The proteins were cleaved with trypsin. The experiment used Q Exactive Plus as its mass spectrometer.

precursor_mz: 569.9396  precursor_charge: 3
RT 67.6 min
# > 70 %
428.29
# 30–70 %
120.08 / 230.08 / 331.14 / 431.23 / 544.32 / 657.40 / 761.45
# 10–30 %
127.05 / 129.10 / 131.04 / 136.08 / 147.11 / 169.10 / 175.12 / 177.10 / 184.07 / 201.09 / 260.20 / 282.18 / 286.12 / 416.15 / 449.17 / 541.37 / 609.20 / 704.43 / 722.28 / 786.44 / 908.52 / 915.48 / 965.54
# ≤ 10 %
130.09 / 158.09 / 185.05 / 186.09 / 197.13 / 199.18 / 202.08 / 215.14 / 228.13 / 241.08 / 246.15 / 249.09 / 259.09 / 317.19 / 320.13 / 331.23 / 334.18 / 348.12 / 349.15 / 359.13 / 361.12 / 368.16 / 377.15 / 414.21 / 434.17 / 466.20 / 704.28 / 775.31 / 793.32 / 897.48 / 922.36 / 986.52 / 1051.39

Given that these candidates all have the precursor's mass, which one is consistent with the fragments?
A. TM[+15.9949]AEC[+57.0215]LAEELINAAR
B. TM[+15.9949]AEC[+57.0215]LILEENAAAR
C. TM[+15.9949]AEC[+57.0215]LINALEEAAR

Option A. Matched b and y fragment ions: 17 for A, 9 for B and 9 for C.

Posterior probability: 0.99
Assignments:
544.32 → y5
431.23 → y4
657.40 → y6
786.44 → y7
175.12 → y1
915.48 → y8
609.20 → b5
722.28 → b6
449.17 → b4
249.09 → b2
317.19 → y3
414.21 → y4-NH3
320.13 → b3
704.28 → b6-H2O
246.15 → y2
793.32 → b7
158.09 → y1-NH3
986.52 → y9
897.48 → y8-H2O
775.31 → b7-H2O
361.12 → int(AEC[+57.0215])
922.36 → b8
1051.39 → b9
348.12 → int(M[+15.9949]AE)